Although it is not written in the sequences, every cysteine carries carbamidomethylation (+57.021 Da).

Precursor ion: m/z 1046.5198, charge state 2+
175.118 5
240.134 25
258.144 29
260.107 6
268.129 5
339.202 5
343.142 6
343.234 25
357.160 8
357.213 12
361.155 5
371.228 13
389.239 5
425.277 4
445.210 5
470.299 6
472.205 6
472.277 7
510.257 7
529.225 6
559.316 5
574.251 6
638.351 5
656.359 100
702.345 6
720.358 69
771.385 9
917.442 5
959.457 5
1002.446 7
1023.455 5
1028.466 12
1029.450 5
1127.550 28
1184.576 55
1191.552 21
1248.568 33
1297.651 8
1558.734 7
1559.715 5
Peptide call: LSGIVCTIGPASTDPSM[+15.9949]LEK [good, 90%]
Molecular formula: C88H150N22O32S2; Theoretical neutral mass: 2091.0228 Da; Precursor mass error: +1.1 ppm; Bond coverage: 8 of 19; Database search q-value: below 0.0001; Protein match: Pyruvate kinase (g.25095, A0A1B6G1K6); Location: 94-113; Order not shown by the fragments: L1-G3, C6-I8, P10-A11, S12-D14, P15-M17, L18-K20
Peak labels:
- y6-CH4SO, 656.359
- y6, 720.358
- y12-CH4SO, 1184.576
- y12, 1248.568
- b3, 258.144
- y11-CH4SO, 1127.550
- a4, 343.234
- b3-H2O, 240.134
- y11, 1191.552
- b4, 371.228
- int. SGIV, 357.213
- y7-CH4SO, 771.385
- y15-CH4SO, 1558.734
- y4-CH4SO, 472.277
- int. PSM[+15.9949]LE, 574.251
- b5, 470.299
- y6-H2O, 702.345
- int. VCT-H2O, 343.142
- int. PASTD, 472.205
- int. IGPA, 339.202
- y9, 1023.455
- y3, 389.239
- int. PSM[+15.9949]L, 445.210
- int. VCT, 361.155

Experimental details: Experimental condition: organism: Cuerna striata; material: spermatostyles (pooled from several males); extract: SDS-PAGE gel slice, in-gel tryptic digest; fraction: gel slice 2. Proteins were cut into peptides with trypsin. MS instrument: Orbitrap Fusion Lumos.